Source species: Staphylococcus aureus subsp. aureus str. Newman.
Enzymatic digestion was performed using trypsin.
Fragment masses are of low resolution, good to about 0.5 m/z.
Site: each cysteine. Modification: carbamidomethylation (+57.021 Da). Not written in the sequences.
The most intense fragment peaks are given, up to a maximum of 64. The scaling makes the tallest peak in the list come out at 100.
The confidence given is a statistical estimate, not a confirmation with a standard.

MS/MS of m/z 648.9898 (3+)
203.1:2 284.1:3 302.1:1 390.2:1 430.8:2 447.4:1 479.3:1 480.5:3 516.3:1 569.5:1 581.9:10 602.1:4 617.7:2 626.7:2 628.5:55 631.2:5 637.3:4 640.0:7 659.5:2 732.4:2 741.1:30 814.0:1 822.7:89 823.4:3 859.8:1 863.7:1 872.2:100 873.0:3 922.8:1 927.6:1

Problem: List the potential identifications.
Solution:
#1 TTVYYDQDVKTDALQGK (confidence 0.99)

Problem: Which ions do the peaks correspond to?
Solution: 203.1 b(2), 284.1 b(3)-H2O, 430.8 y(8)++, 480.5 y(9)++, 516.3 y(5), 581.9 y(15)+++, 602.1 y(11)++, 631.2 y(6), 659.5 y(12)++, 732.4 y(7), 741.1 y(13)++, 822.7 y(14)++, 872.2 y(15)++

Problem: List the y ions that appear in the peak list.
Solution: y5, y6, y7, y8, y9, y11, y12, y13, y14 and y15.

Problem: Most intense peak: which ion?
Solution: m/z: 872.2 | Ion: y(15)++ | Description: the last 15 residues (VYYDQDVKTDALQGK), charge 2+

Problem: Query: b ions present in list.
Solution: b2.